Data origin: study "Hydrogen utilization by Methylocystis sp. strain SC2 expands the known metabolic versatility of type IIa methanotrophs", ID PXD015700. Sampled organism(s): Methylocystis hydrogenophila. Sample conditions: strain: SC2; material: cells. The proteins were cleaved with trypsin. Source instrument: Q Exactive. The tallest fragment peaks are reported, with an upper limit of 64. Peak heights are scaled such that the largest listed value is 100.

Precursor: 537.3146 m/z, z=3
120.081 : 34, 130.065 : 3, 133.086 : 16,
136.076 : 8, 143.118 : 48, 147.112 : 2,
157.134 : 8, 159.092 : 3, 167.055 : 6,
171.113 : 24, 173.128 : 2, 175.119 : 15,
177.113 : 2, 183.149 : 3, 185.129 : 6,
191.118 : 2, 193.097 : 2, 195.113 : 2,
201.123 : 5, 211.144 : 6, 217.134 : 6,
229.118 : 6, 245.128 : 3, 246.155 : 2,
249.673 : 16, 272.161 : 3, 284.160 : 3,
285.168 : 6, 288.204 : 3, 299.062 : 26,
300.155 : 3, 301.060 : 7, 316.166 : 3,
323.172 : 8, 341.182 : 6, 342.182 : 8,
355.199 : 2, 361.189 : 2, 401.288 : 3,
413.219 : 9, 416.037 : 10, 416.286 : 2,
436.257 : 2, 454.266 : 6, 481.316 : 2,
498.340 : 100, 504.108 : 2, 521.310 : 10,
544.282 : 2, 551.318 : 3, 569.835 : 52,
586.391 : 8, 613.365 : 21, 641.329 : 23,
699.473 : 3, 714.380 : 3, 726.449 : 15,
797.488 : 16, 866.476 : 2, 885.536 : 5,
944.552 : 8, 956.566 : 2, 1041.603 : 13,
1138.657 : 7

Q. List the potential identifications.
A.
* AVTSLPPFALDPIIR, probability 0.99

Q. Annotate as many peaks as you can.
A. 120.081: immonium F | 143.118: a(2)+ | 157.134: int(AL-CO) | 171.113: b(2)+ | 173.128: int(VT-CO) | 175.119: y(1)+ | 183.149: int(LP-CO) | 185.129: int(AL) | 195.113: int(PP) | 201.123: int(VT) | 211.144: int(LP) | 217.134: int(PF-CO) | 229.118: int(LD) | 245.128: int(PF) | 249.673: y(4)++ | 272.161: b(3)+ | 288.204: y(2)+ | 300.155: int(ALD) | 316.166: int(PFA) | 341.182: b(4)-H2O+ | 342.182: int(PPF) | 401.288: y(3)+ | 413.219: int(PPFA) | 454.266: b(5)-H2O+ | 481.316: y(4)-NH3+ | 498.340: y(4)+ | 521.310: y(9)++ | 551.318: b(6)-H2O+ | 569.835: y(10)++ | 613.365: y(5)+ | 641.329: int(PPFALD) | 726.449: y(6)+ | 797.488: y(7)+ | 866.476: b(9)-H2O+ | 944.552: y(8)+ | 1041.603: y(9)+ | 1138.657: y(10)+

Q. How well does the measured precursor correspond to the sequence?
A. The theoretical value, m/z 537.3153, yields a relative error of -1.2 ppm.

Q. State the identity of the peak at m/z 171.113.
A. The ion b(2)+ accounts for m/z 171.113: the first 2 residues (AV), charge 1+.

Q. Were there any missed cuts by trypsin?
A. Zero.